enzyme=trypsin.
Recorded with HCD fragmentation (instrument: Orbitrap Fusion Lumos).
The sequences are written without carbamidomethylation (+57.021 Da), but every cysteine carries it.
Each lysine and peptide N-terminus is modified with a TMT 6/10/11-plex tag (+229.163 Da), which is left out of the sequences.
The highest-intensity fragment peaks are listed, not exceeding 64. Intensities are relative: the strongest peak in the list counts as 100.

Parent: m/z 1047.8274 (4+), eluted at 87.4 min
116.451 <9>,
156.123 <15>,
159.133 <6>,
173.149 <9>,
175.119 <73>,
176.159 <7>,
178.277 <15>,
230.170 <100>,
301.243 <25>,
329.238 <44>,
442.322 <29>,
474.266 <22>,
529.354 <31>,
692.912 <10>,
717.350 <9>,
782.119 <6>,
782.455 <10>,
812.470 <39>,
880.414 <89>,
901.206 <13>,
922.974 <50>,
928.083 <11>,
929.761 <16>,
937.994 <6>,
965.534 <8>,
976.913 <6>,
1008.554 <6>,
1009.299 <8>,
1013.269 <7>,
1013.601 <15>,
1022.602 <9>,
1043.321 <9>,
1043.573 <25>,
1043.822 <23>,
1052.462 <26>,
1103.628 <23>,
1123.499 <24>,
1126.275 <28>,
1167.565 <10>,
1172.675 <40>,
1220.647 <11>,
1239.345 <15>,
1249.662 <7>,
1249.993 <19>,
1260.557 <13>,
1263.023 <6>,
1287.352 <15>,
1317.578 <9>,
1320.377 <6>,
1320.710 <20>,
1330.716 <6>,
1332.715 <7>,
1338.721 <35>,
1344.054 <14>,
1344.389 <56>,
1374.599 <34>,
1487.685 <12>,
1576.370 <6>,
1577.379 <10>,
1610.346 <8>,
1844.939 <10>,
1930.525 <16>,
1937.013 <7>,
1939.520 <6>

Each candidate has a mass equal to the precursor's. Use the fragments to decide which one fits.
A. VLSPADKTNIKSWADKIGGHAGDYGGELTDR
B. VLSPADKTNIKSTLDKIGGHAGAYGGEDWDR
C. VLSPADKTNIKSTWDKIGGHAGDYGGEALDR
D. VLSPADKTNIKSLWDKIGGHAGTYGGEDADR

Answer: C
Matches (b and y ions) = 15 for A, 14 for B, 31 for C and 14 for D.

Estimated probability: 0.99
Interpreted peaks: 230.17 whole tag; 880.41 y8; 175.12 y1; 922.97 y16 2+; 329.24 b1; 1172.68 b15 2+; 812.47 b6; 1338.72 b30 3+; 1374.60 y14; 529.35 b3; 442.32 b2; 1126.28 y25 3+; 1052.46 y10; 1043.57 precursor-NH3 4+; 301.24 a1; 1123.50 y11; 1043.82 precursor-NH3 4+ 13C; 1103.63 b23 3+; 474.27 y4; 1249.99 y29 3+ 13C; 1930.53 y30 2+; 1287.35 y30 3+; 1013.60 b13-NH3 2+; 901.21 b16 3+; 1260.56 y12; 1487.69 y15; 1220.65 y28 3+; 928.08 b11 2+; 1167.57 y20 2+; 1844.94 y16; 782.46 b15 3+ 13C; 692.91 b9 2+; 717.35 y7; 1043.32 precursor-H2O 4+; 1317.58 y13; 1022.60 b20 3+; 1249.66 y29 3+; 976.91 b19 3+; 782.12 b15 3+